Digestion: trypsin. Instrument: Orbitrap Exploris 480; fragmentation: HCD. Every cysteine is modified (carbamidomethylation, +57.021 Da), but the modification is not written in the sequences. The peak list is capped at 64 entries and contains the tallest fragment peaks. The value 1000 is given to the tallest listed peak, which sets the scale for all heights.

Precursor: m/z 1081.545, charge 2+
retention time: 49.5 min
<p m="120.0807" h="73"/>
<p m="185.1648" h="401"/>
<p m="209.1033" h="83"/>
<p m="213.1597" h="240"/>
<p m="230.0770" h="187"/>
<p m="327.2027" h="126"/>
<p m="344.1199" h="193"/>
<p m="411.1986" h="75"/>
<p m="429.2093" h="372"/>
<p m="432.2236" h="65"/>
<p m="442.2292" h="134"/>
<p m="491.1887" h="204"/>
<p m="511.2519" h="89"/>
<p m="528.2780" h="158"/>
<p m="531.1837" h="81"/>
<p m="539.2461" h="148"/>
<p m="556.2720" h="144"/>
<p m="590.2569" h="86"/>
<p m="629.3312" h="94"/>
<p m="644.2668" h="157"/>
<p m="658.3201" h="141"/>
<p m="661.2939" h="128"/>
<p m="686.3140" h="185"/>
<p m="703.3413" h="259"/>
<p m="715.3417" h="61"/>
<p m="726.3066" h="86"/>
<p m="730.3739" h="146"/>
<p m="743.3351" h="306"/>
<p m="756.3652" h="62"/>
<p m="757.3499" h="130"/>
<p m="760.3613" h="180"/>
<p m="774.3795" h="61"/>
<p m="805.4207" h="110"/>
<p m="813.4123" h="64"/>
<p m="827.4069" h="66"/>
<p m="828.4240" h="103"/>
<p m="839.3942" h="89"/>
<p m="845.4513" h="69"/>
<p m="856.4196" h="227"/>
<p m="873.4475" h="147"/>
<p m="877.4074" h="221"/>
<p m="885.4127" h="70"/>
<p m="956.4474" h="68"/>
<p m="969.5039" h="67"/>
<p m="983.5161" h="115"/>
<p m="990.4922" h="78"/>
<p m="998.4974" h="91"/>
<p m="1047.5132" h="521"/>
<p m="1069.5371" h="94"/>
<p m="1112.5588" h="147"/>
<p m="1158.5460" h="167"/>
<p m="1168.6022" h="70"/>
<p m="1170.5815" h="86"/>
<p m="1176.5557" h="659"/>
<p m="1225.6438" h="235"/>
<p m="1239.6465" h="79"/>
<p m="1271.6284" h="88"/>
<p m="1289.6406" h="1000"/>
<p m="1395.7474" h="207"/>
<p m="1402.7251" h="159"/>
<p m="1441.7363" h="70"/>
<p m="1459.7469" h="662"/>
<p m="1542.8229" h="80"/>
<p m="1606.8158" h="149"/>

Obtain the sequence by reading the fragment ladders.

Precursor m/z 1081.545 at 2+ works out to 2161.075 Da neutral mass.

y ladder from the C-terminus, baseline water + proton = 19.018:
y ion 429.2093: +410.1915 = an unresolved gap
y ion 528.2780: +99.0687 = V
y ion 629.3312: +101.0532 = T
y ion 730.3739: +101.0427 = T
y ion 877.4074: +147.0335 = M(+15.99)
y ion 990.4922: +113.0848 = L/I
y ion 1047.5132: +57.0210 = G
y ion 1176.5557: +129.0425 = E
y ion 1289.6406: +113.0849 = L/I
y ion 1402.7251: +113.0845 = L/I
y ion 1459.7469: +57.0218 = G
y ion 1606.8158: +147.0689 = F
Gap from the last y ion to MH+: 555.27 = an unresolved gap

In the b series, reading runs from the N-terminus and begins at a proton (1.007):
b2 213.1597: +212.1524 = a gap that fits L/I + V (order open)
b3 327.2027: +114.0430 = N
b4 442.2292: +115.0265 = D
b5 556.2720: +114.0428 = N
b6 703.3413: +147.0693 = F
b7 760.3613: +57.0200 = G
b8 873.4475: +113.0862 = L/I

Partial sequence: <212.1524>NDNFGLLEGLM[+15.9949]TTV<410.1915>. I and L are not distinguished.

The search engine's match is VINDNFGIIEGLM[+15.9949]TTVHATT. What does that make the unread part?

- VI: calculated 212.152, observed 212.1524
- HATT: calculated 410.191, observed 410.1915
Whole peptide: calculated 2161.073 Da, measured 2161.075.

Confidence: high
Fragment annotation: 120.0807 imm F, 185.1648 a2, 209.1033 internal-HA, 213.1597 b2, 230.0770 internal-ND, 327.2027 b3, 344.1199 internal-NDN, 411.1986 y4-H2O, 429.2093 y4, 432.2236 internal-NFGI, 442.2292 b4, 491.1887 internal-NDNF, 528.2780 y5, 539.2461 b5-NH3, 556.2720 b5, 629.3312 y6, 686.3140 b6-NH3, 703.3413 b6, 730.3739 y7, 743.3351 b7-NH3, 760.3613 b7, 813.4123 y8-CH4SO, 845.4513 a8, 856.4196 b8-NH3, 873.4475 b8, 877.4074 y8, 969.5039 b9-NH3, 983.5161 y10-CH4SO, 990.4922 y9, 1047.5132 y10, 1112.5588 y11-CH4SO, 1158.5460 y11-H2O, 1176.5557 y11, 1225.6438 y12-CH4SO, 1271.6284 y12-H2O, 1289.6406 y12, 1395.7474 y14-CH4SO, 1402.7251 y13, 1441.7363 y14-H2O, 1459.7469 y14, 1542.8229 y15-CH4SO, 1606.8158 y15